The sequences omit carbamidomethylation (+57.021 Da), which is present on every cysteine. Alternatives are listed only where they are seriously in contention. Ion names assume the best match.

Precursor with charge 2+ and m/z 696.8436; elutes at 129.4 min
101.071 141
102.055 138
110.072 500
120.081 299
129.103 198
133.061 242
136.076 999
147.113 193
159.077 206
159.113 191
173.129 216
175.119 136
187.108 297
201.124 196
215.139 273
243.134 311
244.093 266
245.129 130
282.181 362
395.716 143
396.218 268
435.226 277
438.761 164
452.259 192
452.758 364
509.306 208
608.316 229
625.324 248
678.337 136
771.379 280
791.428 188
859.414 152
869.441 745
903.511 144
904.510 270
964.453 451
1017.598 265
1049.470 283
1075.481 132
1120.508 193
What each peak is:
964.453	y8
187.108	b2
1075.481	y9-H2O
282.181	b3-H2O
159.113	a2
102.055	imm(E)
110.072	imm(H)
120.081	imm(F)
136.076	imm(Y)
Top candidate: VSIEPNFHSLYS
Assignment confidence: weak
Precursor neutral mass: 1391.673 Da

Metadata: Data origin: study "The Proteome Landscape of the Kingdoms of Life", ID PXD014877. Sample details: organism: Gallus gallus; fraction: high-pH fraction 7. Protease used: trypsin. Peptides were fragmented with HCD and the spectra were recorded on Q Exactive.